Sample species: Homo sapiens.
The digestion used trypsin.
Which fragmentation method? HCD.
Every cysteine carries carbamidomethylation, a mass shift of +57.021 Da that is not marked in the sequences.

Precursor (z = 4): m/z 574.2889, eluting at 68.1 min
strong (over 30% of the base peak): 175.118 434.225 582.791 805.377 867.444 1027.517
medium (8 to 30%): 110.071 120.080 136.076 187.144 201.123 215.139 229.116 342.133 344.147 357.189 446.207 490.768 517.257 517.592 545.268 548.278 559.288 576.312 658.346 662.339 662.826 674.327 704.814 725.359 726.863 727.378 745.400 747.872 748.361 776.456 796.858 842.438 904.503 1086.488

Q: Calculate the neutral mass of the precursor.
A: 2293.126 Da, found by subtracting 1.00728 from the m/z and multiplying the difference by 4.

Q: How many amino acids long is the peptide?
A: 21 residues in total.

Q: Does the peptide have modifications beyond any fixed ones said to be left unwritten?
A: No, none.

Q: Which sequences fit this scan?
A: IPSNFVSPEDLDIPGHASKDR
Conf.: 0.99

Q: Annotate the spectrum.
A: y8^2 (434.225) | y8 (867.444) | y1 (175.118) | b7-18 (727.378) | y12^2 (662.339) | PED internal (342.133) | b5 (559.288) | y14^3 13C (517.592) | y6^2 (357.189) | imm F (120.080) | y10^2 (548.278) | y14^3 (517.257) | y5 (576.312) | b6 (658.346) | y9^2 (490.768) | b7 (745.400) | imm H (110.071) | DLD internal (344.147) | b8 (842.438) | y13^2 (726.863) | PSNF internal (446.207)

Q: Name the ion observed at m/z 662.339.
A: m/z 662.339 is y12^2: the last 12 residues (DLDIPGHASKDR), charge 2+.

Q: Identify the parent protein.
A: Tyrosine-protein phosphatase non-receptor type 7 (PTPN7, P35236), residues 104 to 124.

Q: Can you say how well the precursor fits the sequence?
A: The error is -3.2 ppm, given a calculated m/z of 574.2907.